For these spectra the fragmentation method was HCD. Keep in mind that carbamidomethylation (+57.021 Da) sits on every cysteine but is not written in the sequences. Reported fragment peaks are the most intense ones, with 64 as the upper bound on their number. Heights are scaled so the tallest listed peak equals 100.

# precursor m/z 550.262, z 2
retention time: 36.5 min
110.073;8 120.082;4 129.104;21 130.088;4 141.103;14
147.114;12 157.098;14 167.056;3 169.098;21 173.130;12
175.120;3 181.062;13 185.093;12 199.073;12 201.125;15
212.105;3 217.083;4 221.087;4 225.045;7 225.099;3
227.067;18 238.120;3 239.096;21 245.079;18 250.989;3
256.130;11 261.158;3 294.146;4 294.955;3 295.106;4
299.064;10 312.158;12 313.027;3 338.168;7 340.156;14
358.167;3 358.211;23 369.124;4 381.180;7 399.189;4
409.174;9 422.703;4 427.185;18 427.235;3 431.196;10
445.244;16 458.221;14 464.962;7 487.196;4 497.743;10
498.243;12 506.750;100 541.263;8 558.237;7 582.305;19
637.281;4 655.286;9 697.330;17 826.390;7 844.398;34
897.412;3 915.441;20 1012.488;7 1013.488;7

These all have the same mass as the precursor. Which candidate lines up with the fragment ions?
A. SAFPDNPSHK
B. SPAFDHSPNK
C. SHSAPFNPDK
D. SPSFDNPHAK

Answer: B
For the b and y ions, the match counts are 5 for A, 15 for B, 4 for C and 6 for D.

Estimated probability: 0.90
Peaks accounted for: H immonium (110.073); F immonium (120.082); y1-H2O (129.104); y1-NH3 (130.088); int. PA-CO (141.103); y1 (147.114); a2 (157.098); int. PA (169.098); b2 (185.093); int. PN (212.105); int. HS (225.099); b3-H2O (238.120); b3 (256.130); y2 (261.158); y3 (358.211); y7++ (422.703); y4-H2O (427.235); int. PAFD (431.196); y4 (445.244); y8++ (458.221); int. FDHS (487.196); y9-H2O++ (497.743); y9-H2O++ isotope (498.243); y9++ (506.750); precursor-H2O++ (541.263); y5 (582.305); b6-H2O (637.281); b6 (655.286); y6 (697.330); y7-H2O (826.390); y7 (844.398); y8 (915.441); y9 (1012.488); y9 isotope (1013.488)